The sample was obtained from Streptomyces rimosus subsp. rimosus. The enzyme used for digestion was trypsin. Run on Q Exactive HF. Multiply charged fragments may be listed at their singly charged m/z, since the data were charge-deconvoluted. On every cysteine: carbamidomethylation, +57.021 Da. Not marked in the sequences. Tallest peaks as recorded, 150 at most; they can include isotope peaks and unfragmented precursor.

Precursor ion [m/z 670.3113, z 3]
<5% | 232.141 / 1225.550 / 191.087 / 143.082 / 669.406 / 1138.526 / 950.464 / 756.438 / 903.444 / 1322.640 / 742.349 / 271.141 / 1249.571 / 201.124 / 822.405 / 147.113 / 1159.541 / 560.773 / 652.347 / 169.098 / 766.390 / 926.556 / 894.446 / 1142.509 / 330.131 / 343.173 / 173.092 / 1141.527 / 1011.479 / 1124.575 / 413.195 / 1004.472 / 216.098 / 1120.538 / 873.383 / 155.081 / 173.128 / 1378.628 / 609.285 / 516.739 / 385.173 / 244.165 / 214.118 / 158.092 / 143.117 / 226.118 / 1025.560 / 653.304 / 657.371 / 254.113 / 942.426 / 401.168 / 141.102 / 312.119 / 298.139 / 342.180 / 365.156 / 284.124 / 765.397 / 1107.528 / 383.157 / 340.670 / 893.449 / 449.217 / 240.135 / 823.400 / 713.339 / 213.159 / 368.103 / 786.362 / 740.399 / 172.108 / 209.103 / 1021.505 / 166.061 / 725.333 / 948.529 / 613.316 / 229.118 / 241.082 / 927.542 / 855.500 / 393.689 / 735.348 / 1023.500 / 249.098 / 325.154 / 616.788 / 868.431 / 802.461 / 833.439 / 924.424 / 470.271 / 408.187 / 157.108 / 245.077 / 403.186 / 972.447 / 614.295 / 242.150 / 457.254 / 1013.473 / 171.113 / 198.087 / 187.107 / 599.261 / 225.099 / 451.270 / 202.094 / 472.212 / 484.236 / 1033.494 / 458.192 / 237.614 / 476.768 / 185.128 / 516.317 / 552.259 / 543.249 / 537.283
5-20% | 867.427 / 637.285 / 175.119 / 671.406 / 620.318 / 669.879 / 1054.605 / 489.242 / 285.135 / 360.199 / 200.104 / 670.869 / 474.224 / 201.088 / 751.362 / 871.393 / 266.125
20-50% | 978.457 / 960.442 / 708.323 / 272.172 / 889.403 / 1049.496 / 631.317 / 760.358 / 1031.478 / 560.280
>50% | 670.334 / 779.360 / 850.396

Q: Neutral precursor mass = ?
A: With 1.00728 as the proton mass, (m/z − 1.00728) × 3 = 2007.912 Da.

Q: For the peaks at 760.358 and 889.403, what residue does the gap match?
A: A residue mass of 129.043, that of glutamate (E), matches the observed gap of 129.045.

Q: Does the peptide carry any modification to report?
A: None to report.

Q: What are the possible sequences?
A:
* HQHAYAAAQAAEEAAEQGR | 99%

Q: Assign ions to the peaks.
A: 175.119: y1, 232.141: y2, 360.199: y3, 489.242: y4, 560.280: y5, 631.317: y6, 760.358: y7, 889.403: y8, 960.442: y9, 1031.478: y10, 1159.541: y11, 266.125: b2, 403.186: b3, 202.094: b3++, 474.224: b4, 237.614: b4++, 637.285: b5, 708.323: b6, 779.360: b7, 850.396: b8, 978.457: b9, 1049.496: b10, 1120.538: b11, 560.773: b11++, 1249.571: b12, 1378.628: b13, 725.333: b14++, 157.108: y1-H2O, 158.092: y1-NH3, 343.173: y3-NH3, 472.212: y4-NH3, 543.249: y5-NH3, 614.295: y6-NH3, 742.349: y7-H2O, 871.393: y8-H2O, 942.426: y9-H2O, 1013.473: y10-H2O, 1141.527: y11-H2O, 1142.509: y11-NH3, 249.098: b2-NH3, 385.173: b3-H2O, 516.739: b10-NH3++, 552.259: b11-NH3++, 751.362: a7, 822.405: a8, 950.464: a9, 1021.505: a10, 143.082: internal AA, 172.108: internal AQ-CO, 173.092: internal AE-CO, 200.104: internal AQ, 201.088: internal AE, 209.103: internal HA, 214.118: internal AAA, 271.141: internal AAQ, 312.119: internal AEE-H2O, 330.131: internal AEE, 342.180: internal AAAQ, 401.168: internal AAEE

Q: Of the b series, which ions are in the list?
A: b2, b3, b4, b5, b6, b7, b8, b9, b10, b11, b12, b13 and b14.

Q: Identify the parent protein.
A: DSBA-like thioredoxin domain protein (SRIMR7_34085, A0ABY3ZBN0), residues 56 to 74.

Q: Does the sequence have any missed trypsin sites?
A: No.